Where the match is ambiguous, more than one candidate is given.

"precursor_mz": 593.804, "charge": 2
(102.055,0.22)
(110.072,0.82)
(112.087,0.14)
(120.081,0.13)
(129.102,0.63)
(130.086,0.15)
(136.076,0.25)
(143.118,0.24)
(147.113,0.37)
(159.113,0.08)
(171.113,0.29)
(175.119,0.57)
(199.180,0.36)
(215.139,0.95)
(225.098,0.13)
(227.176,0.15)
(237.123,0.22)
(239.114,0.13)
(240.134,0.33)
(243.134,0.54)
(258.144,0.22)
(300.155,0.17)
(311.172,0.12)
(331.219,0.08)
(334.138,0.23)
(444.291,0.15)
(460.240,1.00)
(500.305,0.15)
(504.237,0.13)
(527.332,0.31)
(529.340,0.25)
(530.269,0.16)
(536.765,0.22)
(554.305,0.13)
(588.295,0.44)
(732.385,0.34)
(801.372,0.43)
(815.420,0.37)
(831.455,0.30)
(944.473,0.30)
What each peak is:
y4	460.24
a2	215.14
y1-H2O	129.10
b2	243.13
y6	588.30
y1	147.11
y9	815.42
y10	944.47
Imm-E	102.06
y2-H2O	258.14
y1-NH3	130.09
Proposed peptide: LEEGGIGAPSEK
Estimated probability: 90%
Alternative assignments: none
Modified residues: none | Molecular formula: C50H83N13O20 | Calculated mass: 1185.5877 Da | Matched intensity: 43% | Bonds covered: 5 of 11 | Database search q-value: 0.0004 | From protein: Disulfide isomerase (NCU06344, Q7S9W2)

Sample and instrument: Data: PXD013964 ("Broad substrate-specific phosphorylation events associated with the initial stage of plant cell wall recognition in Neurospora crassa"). This one is from Neurospora crassa. Peptides were produced with trypsin as the protease. Run on Q Exactive.